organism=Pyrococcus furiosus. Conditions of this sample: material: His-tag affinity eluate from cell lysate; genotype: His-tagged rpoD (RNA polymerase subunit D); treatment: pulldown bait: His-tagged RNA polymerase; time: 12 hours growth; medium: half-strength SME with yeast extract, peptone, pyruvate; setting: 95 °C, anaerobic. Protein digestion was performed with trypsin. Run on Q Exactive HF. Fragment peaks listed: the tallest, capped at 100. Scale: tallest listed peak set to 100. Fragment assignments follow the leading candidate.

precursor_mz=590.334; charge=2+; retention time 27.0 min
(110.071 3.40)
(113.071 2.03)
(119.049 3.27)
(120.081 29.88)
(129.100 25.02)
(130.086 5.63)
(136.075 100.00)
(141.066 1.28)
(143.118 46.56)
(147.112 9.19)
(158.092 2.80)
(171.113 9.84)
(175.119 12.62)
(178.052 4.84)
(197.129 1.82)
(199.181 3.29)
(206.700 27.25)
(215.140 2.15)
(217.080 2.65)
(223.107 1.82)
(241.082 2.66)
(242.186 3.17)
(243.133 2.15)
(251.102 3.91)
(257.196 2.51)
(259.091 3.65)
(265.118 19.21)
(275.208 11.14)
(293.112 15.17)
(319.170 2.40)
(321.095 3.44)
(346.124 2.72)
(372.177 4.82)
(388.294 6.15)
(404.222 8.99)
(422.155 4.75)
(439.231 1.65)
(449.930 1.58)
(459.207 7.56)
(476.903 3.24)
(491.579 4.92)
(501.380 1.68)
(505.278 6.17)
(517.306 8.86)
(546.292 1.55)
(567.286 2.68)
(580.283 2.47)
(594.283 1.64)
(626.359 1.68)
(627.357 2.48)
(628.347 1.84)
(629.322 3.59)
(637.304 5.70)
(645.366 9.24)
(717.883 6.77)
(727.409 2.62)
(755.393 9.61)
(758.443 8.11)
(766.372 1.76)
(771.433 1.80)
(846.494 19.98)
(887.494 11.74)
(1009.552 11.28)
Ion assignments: y1-17 (130.09), immonium Y (136.08), a2 (143.12), y1 (147.11), b2 (171.11), int EL-28 (215.14), int SE (217.08), int YS-28 (223.11), int EE-18 (241.08), int LK (242.19), int EL (243.13), int YS (251.10), y2-18 (257.20), int EE (259.09), y2 (275.21), int SEE (346.12), int EEL (372.18), y3 (388.29), int SEEL (459.21), y4 (501.38), y8(2+) (505.28), y7 (846.49), y8 (1009.55)
Ranking:
- GLYSEELLKK, 0.99
Modifications: none
Molecular formula: C54H90N12O17
Explained intensity: 50%
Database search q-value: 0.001
Organism: Pyrococcus furiosus